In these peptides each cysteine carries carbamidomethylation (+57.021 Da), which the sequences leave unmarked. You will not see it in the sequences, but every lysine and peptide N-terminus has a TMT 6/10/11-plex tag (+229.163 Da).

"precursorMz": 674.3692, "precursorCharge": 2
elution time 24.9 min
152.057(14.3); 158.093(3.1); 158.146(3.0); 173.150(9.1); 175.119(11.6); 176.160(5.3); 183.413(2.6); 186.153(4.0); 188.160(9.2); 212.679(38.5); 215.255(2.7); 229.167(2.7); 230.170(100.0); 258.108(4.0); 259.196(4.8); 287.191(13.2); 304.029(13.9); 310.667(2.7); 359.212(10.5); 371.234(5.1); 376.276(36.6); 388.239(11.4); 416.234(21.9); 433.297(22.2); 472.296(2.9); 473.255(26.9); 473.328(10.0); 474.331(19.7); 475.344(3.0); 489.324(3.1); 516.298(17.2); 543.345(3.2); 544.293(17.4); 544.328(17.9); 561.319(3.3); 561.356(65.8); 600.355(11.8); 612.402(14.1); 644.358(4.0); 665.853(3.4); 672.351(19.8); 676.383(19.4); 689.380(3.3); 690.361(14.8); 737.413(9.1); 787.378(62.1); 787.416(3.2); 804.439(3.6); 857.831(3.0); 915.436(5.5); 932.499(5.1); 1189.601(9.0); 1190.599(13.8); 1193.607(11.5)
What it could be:
1. GEGAQN[Deamidated]QGK: 0.99
Molecular formula: C50[13C]8H96N14[15N]2O20
Share of listed intensity explained: 64%
Bonds covered: 8 of 8
Organism: Mus musculus
Stretches of unproven order: none
Annotated peaks:
m/z 230.17: intact tag
m/z 258.11: int. EGA
m/z 259.20: a1
m/z 287.19: b1
m/z 376.28: y1
m/z 388.24: a2
m/z 416.23: b2
m/z 433.30: y2
m/z 473.26: b3
m/z 516.30: a4
m/z 543.35: y3-H2O
m/z 544.29: b4
m/z 544.33: y3-NH3
m/z 561.36: y3
m/z 644.36: a5
m/z 665.85: precursor-NH3++
m/z 672.35: b5
m/z 676.38: y4
m/z 787.38: b6
m/z 787.42: y5-NH3
m/z 804.44: y5
m/z 915.44: b7
m/z 932.50: y7

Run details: Sample: Mus musculus. Enzymatic digestion was performed using trypsin. MS/MS acquired on Q Exactive HF.